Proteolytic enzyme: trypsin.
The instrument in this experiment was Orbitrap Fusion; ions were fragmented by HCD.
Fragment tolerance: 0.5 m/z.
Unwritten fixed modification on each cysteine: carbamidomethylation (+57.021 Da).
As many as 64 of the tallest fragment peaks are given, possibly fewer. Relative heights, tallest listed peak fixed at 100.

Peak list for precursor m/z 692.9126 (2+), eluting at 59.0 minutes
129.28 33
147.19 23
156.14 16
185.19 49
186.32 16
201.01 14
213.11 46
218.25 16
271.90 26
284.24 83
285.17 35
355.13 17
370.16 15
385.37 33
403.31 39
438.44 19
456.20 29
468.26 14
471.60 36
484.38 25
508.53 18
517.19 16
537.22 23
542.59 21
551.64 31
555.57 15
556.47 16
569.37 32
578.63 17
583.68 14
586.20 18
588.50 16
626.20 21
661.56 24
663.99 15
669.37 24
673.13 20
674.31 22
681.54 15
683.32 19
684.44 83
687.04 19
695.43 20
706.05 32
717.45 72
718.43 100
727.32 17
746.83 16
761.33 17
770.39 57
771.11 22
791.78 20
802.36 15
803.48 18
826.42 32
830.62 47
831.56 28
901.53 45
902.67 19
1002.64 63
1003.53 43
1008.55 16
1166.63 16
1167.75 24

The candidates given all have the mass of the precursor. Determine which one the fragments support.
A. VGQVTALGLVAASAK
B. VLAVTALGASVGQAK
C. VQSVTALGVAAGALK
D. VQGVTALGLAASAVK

B - VLAVTALGASVGQAK.

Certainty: 99%
Annotated peaks:
b3 284.24
y8 717.45
y11 1002.64
a2 185.19
y9 830.62
b2 213.11
y10 901.53
y11 isotope 1003.53
y4 403.31
y4-H2O 385.37
y12++ 551.64
y9 isotope 831.56
b5 484.38
b13 1167.75
y1 147.19
y10 isotope 902.67
y2 218.25